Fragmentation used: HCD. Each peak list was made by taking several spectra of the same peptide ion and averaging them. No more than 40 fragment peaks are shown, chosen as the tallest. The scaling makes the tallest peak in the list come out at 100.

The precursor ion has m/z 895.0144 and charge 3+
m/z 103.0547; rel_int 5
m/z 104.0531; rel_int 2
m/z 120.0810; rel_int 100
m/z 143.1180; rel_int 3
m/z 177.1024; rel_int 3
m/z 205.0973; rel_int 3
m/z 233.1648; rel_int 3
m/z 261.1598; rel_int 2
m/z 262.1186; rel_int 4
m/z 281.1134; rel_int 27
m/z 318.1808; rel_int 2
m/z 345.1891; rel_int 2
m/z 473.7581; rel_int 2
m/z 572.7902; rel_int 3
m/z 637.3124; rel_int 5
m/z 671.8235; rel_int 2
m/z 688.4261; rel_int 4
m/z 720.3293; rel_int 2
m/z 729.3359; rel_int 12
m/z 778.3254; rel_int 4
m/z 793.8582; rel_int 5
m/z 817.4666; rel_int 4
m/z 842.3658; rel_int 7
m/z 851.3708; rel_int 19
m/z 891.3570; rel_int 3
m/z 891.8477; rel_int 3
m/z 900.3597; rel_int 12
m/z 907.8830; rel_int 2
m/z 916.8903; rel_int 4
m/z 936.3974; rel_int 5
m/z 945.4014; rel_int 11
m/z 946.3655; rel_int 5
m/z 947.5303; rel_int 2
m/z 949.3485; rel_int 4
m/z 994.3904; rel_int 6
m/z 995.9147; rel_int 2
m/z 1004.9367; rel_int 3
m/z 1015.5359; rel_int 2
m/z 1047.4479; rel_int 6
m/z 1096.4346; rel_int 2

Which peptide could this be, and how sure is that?
1. [+144.1021]-AEAK[+144.1021]EES[+79.9663]EES[+79.9663]DEDMGFGLFD (99%)

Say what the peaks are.
120.0810 = imm F | 281.1134 = y2 | 900.3597 = b13-H3PO4++ | 994.3904 = b15-H3PO4++ | 778.3254 = b11-H3PO4++ | 688.4261 = b4 | 262.1186 = internal GFG | 949.3485 = b13++ | 817.4666 = b5 | 205.0973 = internal GF | 233.1648 = internal LF-CO | 572.7902 = b8-H3PO4++ | 177.1024 = internal GF-CO | 345.1891 = b2 | 104.0531 = imm M | 261.1598 = internal LF | 318.1808 = internal FGL | 473.7581 = b6++ | 1015.5359 = b7-H3PO4 | 1096.4346 = b17-H3PO4++

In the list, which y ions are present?
y2.